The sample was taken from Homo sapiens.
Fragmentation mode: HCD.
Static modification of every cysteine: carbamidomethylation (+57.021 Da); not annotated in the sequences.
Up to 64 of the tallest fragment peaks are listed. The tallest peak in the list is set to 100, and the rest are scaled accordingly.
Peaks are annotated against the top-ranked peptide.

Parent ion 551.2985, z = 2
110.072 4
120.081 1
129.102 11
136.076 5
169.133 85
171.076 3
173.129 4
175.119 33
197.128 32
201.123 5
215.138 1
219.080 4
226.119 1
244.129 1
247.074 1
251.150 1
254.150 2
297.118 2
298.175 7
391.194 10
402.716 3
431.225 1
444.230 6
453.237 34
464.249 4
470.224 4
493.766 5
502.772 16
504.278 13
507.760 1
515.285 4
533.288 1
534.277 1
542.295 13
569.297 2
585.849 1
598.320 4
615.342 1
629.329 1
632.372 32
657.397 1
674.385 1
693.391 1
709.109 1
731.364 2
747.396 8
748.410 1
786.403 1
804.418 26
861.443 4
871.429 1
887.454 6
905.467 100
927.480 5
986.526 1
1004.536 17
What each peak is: 175.119 (y1 +R); 391.194 (y3 +TD); 504.278 (y4 +L); 632.372 (y5 +K); 747.396 (y6 +D); 804.418 (y7 +G); 402.716 (y7++); 905.467 (y8 +T); 453.237 (y8++); 1004.536 (y9 +V); 502.772 (y9++); 197.128 (b2 +PV); 298.175 (b3 +T); 470.224 (b5 +GD); 598.320 (b6 +K); 927.480 (b9 +LTD); 615.342 (y5-NH3); 786.403 (y7-H2O); 887.454 (y8-H2O); 444.230 (y8-H2O++); 986.526 (y9-H2O); 493.766 (y9-H2O++); 693.391 (b7-H2O); 169.133 (a2); 542.295 (p-H2O++); 173.129 (VT-CO internal); 201.123 (VT internal); 215.138 (LT internal); 244.129 (DK internal)
Putative peptide: PVTGDKLTDR, probability 99%
Mods: none
Molecular formula: C46H80N14O17
Precursor mass error: -0.1 ppm
Bonds covered: 8 of 9
Observed mass: 1100.582 Da
Order not shown by the fragments: T8-D9